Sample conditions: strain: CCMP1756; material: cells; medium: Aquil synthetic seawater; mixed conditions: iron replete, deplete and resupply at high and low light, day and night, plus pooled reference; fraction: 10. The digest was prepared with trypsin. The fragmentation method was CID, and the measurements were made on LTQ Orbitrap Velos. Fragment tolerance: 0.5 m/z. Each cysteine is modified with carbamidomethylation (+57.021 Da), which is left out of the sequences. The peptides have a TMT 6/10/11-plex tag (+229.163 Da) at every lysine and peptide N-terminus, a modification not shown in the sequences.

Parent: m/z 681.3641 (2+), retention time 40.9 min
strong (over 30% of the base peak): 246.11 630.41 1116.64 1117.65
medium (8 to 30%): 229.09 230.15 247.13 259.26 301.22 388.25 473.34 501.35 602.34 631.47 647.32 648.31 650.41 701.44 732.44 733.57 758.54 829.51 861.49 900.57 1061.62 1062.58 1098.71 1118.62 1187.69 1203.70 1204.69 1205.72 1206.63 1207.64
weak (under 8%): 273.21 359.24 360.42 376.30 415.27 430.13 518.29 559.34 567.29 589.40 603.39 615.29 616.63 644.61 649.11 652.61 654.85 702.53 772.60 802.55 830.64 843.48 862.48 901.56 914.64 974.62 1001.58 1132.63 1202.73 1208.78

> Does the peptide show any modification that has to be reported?
No reportable modification.

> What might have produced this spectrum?
#1 ASLEAGAATDAR (prob. 0.99)

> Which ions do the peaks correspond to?
229.09 y2-NH3
246.11 y2
273.21 a1
301.22 b1
388.25 b2
473.34 a3
501.35 b3
602.34 a4
630.41 b4
631.47 b4 iso1
701.44 b5
702.53 b5 iso1
732.44 y8
733.57 y8 iso1
758.54 b6
829.51 b7
830.64 b7 iso1
843.48 y9-H2O
861.49 y9
862.48 y9 iso1
900.57 b8
901.56 b8 iso1
974.62 y10
1001.58 b9
1061.62 y11
1062.58 y11 iso1
1116.64 b10
1117.65 b10 iso1
1187.69 b11

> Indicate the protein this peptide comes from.
WW domain-containing protein (PECAL_2P14990, A0A8J2SEP8), residues 95 to 106.

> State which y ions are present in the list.
y2, y8, y9, y10 and y11.

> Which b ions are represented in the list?
b1, b2, b3, b4, b5, b6, b7, b8, b9, b10 and b11.

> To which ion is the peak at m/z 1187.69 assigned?
m/z 1187.69 corresponds to b11, i.e. the first 11 residues (ASLEAGAATDA), charge 1+.